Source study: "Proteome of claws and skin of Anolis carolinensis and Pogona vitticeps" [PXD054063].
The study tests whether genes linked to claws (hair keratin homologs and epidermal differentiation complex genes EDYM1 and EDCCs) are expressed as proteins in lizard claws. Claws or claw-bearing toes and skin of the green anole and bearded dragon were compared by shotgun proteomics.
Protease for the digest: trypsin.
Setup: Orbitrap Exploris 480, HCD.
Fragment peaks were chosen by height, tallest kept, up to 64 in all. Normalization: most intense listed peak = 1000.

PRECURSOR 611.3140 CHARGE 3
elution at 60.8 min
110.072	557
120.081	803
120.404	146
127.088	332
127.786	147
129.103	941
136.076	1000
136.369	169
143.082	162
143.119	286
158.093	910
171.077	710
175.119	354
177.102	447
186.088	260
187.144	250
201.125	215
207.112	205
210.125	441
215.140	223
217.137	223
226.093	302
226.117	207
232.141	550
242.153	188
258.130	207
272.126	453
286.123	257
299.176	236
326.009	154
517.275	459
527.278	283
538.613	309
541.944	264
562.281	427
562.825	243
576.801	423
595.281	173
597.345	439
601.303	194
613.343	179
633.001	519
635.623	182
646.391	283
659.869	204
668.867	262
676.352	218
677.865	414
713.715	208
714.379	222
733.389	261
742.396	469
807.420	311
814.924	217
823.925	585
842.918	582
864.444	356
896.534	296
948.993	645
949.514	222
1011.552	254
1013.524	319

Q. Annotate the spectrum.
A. y1 +R 175.119, y5 646.391, y7 +HL 896.534, y8 +D 1011.552, y9++ +L 562.825, y10++ +T 613.343, y11++ +E 677.865, y12++ +E 742.396, y13++ +Y 823.925, b2 +NA 186.088, y11-H2O++ 668.867, y12-H2O++ 733.389, y13-H2O++ 814.924, a2 158.093, immonium H 110.072, immonium Y 136.076

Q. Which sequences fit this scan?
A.
1. NAYEETLDHLETIKR 99%

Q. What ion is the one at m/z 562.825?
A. m/z 562.825 is due to y9++, that is, the last 9 residues (LDHLETIKR), charge 2+.